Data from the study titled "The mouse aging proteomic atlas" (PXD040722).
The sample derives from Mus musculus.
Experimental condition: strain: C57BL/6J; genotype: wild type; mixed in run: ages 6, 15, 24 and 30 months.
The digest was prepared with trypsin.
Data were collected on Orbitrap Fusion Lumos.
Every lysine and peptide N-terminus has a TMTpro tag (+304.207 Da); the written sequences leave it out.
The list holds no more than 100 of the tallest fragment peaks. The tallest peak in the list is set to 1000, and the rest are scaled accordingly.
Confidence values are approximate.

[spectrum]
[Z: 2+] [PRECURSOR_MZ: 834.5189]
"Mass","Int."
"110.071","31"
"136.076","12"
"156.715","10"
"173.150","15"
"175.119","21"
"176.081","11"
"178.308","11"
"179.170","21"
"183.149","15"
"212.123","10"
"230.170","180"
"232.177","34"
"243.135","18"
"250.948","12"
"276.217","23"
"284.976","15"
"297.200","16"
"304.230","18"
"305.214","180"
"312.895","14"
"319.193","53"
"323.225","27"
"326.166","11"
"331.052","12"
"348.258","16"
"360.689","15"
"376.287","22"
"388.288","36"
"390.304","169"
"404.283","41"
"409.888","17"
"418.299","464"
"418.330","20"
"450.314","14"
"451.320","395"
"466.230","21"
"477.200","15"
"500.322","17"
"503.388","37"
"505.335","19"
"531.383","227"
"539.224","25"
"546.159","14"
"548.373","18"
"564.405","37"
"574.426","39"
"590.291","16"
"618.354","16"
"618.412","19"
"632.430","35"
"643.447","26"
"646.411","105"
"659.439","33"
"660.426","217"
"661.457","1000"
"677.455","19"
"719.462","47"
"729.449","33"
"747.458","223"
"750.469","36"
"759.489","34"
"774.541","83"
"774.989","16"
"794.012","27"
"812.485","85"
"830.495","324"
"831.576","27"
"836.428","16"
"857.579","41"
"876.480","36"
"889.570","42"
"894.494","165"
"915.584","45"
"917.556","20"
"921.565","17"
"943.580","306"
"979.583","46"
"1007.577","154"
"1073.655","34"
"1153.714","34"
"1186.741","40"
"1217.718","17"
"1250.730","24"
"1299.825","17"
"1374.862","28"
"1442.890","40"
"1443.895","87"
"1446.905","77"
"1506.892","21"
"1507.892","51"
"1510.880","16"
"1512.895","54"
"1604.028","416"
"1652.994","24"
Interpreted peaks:
m/z 243.14: int LE
m/z 305.21: cleaved tag
m/z 390.30: a1
m/z 418.30: b1
m/z 451.32: y1
m/z 477.20: int LESM[+15.9949]
m/z 503.39: a2
m/z 531.38: b2
m/z 564.41: y2
m/z 632.43: a3
m/z 643.45: y3-H2O
m/z 660.43: b3
m/z 661.46: y3
m/z 719.46: a4
m/z 729.45: b4-H2O
m/z 747.46: b4
m/z 774.54: y4
m/z 830.50: b5-CH4SO
m/z 857.58: y5-CH4SO
m/z 876.48: b5-H2O
m/z 894.49: b5
m/z 943.58: b6-CH4SO
m/z 979.58: a6
m/z 1007.58: b6
m/z 1073.66: y7-CH4SO
m/z 1153.71: b8-CH4SO
m/z 1186.74: y8-CH4SO
m/z 1217.72: b8
m/z 1250.73: y8
Rank 1: LLESM[+15.9949]IPIK (prob. 99%)
Formula: C64[13C]14H136N12[15N]4O20S
Monoisotopic mass: 1667.0189 Da
Precursor error: +2.6 ppm
Bonds covered: 8 of 8
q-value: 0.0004
Species: Mus musculus
Measured neutral mass: 1667.023 Da
Order not fixed by the main ion series: none